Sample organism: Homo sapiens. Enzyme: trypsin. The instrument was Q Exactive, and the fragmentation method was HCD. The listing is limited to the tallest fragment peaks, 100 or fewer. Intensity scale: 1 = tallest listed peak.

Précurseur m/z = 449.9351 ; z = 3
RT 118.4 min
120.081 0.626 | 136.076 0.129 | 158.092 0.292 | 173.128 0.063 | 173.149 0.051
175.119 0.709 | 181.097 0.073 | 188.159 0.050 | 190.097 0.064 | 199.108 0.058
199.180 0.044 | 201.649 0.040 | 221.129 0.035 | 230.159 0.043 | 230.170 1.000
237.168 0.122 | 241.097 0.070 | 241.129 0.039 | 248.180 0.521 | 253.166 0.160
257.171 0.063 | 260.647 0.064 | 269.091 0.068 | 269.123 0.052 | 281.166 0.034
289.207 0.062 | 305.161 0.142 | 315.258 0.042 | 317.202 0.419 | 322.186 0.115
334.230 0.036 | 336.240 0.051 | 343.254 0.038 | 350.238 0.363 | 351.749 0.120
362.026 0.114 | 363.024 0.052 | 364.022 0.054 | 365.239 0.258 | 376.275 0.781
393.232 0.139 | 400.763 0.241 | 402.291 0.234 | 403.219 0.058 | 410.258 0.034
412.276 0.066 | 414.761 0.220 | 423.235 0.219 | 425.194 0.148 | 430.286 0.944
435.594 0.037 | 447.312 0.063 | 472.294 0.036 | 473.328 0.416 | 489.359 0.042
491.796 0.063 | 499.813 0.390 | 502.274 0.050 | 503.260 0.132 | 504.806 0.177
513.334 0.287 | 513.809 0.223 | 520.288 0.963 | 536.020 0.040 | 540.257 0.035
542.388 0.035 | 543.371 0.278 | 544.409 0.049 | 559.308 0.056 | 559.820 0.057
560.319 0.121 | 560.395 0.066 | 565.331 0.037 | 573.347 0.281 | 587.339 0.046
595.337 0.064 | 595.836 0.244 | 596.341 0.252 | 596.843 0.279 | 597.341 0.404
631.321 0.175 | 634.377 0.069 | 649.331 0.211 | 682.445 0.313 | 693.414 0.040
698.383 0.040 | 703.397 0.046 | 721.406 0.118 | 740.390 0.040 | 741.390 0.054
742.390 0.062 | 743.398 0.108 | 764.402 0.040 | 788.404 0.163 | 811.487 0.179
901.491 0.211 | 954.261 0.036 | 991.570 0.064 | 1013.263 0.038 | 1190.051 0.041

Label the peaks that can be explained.
175.119 (y1+), 322.186 (y2+), 423.235 (y3+), 520.288 (y4+), 260.647 (y4++), 649.331 (y5+), 403.219 (y6++), 317.202 (b1+), 430.286 (b2+), 543.371 (b3+), 350.238 (b4++), 414.761 (b5++), 513.809 (b7++), 587.339 (b8++), 158.092 (y1-NH3+), 305.161 (y2-NH3+), 502.274 (y4-H2O+), 503.260 (y4-NH3+), 631.321 (y5-H2O+), 788.404 (y6-NH3+), 901.491 (y7-NH3+), 412.276 (b2-H2O+), 682.445 (b4-NH3+), 811.487 (b5-NH3+), 504.806 (b7-H2O++), 289.207 (a1+), 402.291 (a2+), 181.097 (int. PT-H2O), 199.108 (int. PT), 120.081 (F immonium), 230.170 (intact tag)

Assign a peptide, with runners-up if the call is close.
1. (+229.16)-SILREPTFR | 99%

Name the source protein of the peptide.
Histone-lysine N-methyltransferase 2A (KMT2A, Q03164), residues 610 to 618 (shared; other genes: 1).

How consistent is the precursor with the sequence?
The error is -2.9 ppm relative to the theoretical m/z of 449.9364.

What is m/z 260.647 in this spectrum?
The peak at m/z 260.647 is the ion y4++, which here means the last 4 residues (PTFR), charge 2+.